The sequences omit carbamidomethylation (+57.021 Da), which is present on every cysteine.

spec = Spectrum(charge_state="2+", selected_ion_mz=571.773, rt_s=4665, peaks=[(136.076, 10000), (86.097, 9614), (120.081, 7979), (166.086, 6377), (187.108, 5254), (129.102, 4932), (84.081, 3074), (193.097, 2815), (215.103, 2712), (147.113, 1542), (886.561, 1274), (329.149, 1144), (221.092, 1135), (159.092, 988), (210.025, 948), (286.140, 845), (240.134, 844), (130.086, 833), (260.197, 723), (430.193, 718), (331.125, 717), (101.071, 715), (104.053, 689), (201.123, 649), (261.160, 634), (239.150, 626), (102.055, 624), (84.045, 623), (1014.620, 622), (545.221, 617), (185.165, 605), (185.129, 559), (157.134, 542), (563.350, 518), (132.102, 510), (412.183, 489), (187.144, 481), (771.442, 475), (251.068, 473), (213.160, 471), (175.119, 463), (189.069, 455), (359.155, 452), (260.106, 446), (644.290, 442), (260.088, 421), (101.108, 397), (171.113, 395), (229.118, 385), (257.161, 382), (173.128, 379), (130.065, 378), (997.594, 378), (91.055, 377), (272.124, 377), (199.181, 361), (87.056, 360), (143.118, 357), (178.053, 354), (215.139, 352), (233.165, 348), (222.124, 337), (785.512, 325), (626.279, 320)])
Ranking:
1) DVASGDVIGYF 99%
Formula: C52H75N11O18 | Monoisotopic mass: 1141.5292 Da | Share of listed intensity explained: 64% | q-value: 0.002 | Protein match: Peptidase M3A/M3B catalytic domain-containing protein (PLOB_00015850, A0ABN8RDF0) | Species: Porites lobata | Order not fixed by the main ion series: D1-V2, S4-G5, I8-G9
Marked peaks: 136.076 immonium Y | 86.097 immonium L/I | 120.081 immonium F | 166.086 y(1) | 187.108 a(2) | 193.097 internal GY-CO | 215.103 b(2) | 329.149 y(2) | 221.092 internal GY | 286.140 b(3) | 430.193 b(5) | 331.125 internal ASGD | 545.221 b(6) | 185.165 internal VI-CO | 412.183 b(5)-H2O | 213.160 internal VI | 359.155 internal SGDV | 644.290 b(7) | 260.088 internal SGD | 171.113 internal VA | 272.124 internal GDV | 143.118 internal VA-CO | 626.279 b(7)-H2O

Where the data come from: Derived from Porites lobata. Sample conditions: material: coral fragment; extract: host S9 post-mitochondrial protein fraction, tryptic digest. Digestion protease: trypsin. Spectra from Q Exactive, fragmentation method HCD.